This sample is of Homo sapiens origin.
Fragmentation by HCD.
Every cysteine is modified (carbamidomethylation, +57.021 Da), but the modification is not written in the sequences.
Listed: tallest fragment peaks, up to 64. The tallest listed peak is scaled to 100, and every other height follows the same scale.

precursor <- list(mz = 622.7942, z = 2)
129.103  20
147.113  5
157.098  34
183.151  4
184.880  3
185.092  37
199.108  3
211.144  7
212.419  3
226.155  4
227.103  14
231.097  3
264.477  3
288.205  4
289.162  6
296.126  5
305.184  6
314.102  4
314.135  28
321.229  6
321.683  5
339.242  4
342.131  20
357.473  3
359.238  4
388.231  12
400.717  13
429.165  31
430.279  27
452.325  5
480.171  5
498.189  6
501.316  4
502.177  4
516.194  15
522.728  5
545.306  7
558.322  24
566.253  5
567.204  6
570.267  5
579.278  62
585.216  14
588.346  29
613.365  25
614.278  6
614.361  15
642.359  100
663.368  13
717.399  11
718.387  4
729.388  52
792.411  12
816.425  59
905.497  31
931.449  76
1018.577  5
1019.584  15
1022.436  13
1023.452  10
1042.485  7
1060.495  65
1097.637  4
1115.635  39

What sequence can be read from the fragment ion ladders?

Precursor m/z = 622.7942, charge = 2+, neutral mass = 1243.574 Da.

y ladder from the C-terminus, baseline water + proton = 19.018:
y2 288.205: +269.187 = a gap that may be L/I + R (this step gives no order)
y3 359.238: +71.033 = A
y4 430.279: +71.041 = A
y5 545.306: +115.027 = D
y6 642.359: +97.053 = P
y7 729.388: +87.029 = S
y8 816.425: +87.037 = S
y9 931.449: +115.024 = D
y10 1060.495: +129.046 = E
Subtracting the last y ion from MH+: 184.09 = a gap that may be P + S (this step gives no order)

b series, read from the N-terminus, beginning at a proton (1.007):
b2 185.092: +184.085 = a gap that may be P + S (this step gives no order)
b3 314.135: +129.043 = E
b4 429.165: +115.030 = D
b5 516.194: +87.029 = S

What the steps support is {184.085}EDSSPDAA{269.187}; they leave the rest open.

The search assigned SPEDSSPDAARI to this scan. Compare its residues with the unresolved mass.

SP weighs 184.085, for the gap of 184.085.
RI weighs 269.185, for the gap of 269.187.
Total: 1243.568 Da calculated, 1243.574 Da from the precursor.

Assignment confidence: 99%
Identified fragments:
* 157.098 = a2
* 185.092 = b2
* 199.108 = int PE-CO
* 227.103 = int PE
* 288.205 = y2
* 296.126 = b3-H2O
* 314.135 = b3
* 321.683 = y6++
* 342.131 = int PED
* 359.238 = y3
* 429.165 = b4
* 430.279 = y4
* 498.189 = b5-H2O
* 516.194 = b5
* 545.306 = y5
* 570.267 = y11-H2O++
* 579.278 = y11++
* 585.216 = b6-H2O
* 614.278 = precursor-NH3++
* 642.359 = y6
* 729.388 = y7
* 816.425 = y8
* 931.449 = y9
* 1042.485 = y10-H2O
* 1060.495 = y10